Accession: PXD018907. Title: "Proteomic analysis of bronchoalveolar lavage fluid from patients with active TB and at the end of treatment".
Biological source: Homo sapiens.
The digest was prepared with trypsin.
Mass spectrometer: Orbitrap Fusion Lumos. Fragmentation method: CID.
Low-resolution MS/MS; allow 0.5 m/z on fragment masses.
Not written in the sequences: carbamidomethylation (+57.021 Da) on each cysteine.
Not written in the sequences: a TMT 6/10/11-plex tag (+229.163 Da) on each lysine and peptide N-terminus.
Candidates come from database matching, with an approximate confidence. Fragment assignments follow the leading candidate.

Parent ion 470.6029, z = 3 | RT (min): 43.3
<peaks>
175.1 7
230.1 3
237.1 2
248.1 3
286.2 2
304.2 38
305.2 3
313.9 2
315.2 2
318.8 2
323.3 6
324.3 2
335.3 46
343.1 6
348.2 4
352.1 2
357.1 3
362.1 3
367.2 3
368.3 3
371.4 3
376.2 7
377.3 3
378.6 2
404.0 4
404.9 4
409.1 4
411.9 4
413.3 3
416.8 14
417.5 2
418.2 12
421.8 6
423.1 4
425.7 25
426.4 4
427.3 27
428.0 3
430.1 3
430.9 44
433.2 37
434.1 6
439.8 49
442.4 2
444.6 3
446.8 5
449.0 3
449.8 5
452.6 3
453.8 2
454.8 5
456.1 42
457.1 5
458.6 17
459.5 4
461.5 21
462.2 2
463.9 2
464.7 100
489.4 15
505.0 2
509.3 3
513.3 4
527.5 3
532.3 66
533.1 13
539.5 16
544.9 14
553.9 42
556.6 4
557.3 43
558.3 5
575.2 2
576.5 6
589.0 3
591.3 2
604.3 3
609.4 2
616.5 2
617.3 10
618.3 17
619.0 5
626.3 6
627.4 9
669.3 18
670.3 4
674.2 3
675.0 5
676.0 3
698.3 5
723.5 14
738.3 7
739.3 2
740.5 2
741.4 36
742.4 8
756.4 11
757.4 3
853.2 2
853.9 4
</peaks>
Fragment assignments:
| m/z | ion |
|---|---|
| 175.1 | y1 +R |
| 304.2 | y2 +E |
| 433.2 | y3 +E |
| 532.3 | y4 +V |
| 669.3 | y5 +H |
| 335.3 | y5^2+ |
| 756.4 | y6 +S |
| 427.3 | y7^2+ +P |
| 343.1 | b1 +I |
| 557.3 | b3 +IT |
| 741.4 | b5 +PS |
| 439.8 | b6^2+ +H |
| 489.4 | b7^2+ +V |
| 553.9 | b8^2+ +E |
| 618.3 | b9^2+ +E |
| 418.2 | y7-18^2+ |
| 723.5 | b5-18 |
| 430.9 | b6-18^2+ |
| 544.9 | b8-18^2+ |
| 315.2 | a1 |
| 464.7 | p-18^3+ |
| 434.1 | y3 13C |
| 533.1 | y4 13C |
| 558.3 | b3 13C |
| 670.3 | y5 13C |
| 742.4 | b5 13C |
| 757.4 | y6 13C |
Suggested sequence: IITPSHVEER
Confidence: confident
Formula: C59[13C]4H105N16[15N]O19 | Share of listed intensity explained: 65% | Cleavages seen: 8 of 9 | Protein: Kynureninase (KYNU, Q16719) | Organism: Homo sapiens | Peptide ends: one end was not made by the enzyme